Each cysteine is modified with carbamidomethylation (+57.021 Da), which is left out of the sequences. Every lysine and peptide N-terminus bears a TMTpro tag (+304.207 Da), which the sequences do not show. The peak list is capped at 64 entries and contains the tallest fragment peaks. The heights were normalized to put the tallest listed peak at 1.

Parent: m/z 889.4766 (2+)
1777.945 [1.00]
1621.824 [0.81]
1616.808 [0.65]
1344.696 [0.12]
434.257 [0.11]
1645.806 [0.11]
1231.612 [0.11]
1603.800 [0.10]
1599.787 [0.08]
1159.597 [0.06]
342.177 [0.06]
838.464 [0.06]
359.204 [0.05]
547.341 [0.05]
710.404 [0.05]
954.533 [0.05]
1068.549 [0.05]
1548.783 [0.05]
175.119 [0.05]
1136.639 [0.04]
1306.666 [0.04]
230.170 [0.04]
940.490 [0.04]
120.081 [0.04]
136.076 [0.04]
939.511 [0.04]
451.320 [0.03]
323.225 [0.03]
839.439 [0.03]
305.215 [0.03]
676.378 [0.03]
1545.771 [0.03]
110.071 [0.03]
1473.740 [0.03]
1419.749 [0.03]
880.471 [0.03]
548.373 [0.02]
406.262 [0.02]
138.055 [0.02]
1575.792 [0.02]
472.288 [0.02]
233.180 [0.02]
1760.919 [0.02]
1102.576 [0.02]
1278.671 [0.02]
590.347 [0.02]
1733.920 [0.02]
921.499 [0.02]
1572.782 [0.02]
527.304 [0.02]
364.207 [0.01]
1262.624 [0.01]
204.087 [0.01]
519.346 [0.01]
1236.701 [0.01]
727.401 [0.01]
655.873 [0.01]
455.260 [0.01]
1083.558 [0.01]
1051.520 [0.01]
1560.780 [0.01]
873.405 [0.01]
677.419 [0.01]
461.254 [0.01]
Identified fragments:
ion	m/z
y1	175.12
y3	359.20
y4	472.29
y6	676.38
y7	839.44
y8	940.49
y9	1068.55
y10	1231.61
y11	1344.70
b1	434.26
b2	547.34
b3	710.40
b4	838.46
b5	939.51
b6	1102.58
b7	1159.60
b8	1306.67
b9	1419.75
y3-NH3	342.18
y4-NH3	455.26
y9-NH3	1051.52
b5-H2O	921.50
a1	406.26
a2	519.35
a8	1278.67
parent-H2O(2+)	880.47
parent	1777.95
immonium F	120.08
immonium Y	136.08
tag ion	305.22
Proposed peptide: EIYQTYGFLPSR
Certainty: very high
Modified residues: only the fixed ones; Elemental formula: C77[13C]7H125N17[15N]2O23; Monoisotopic mass: 1776.9371 Da; Precursor error: +0.9 ppm; Bond coverage: 10 of 11; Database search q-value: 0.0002; Measured neutral mass: 1776.939 Da; Residues whose order the peaks leave open: P10-S11

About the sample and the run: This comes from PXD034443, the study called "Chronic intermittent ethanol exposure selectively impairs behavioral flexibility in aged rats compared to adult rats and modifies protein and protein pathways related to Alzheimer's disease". In terms of species, the sample is from Rattus norvegicus. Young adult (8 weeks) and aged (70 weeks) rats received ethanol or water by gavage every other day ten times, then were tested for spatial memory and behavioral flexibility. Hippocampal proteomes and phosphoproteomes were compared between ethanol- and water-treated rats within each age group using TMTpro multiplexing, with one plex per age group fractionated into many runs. Sample conditions: material: hippocampus; time: young adult (8 weeks old at start); tmt mix: ethanol gavage and water gavage rats; fraction: 6. Protease for the digest: trypsin. MS instrument: Q Exactive HF.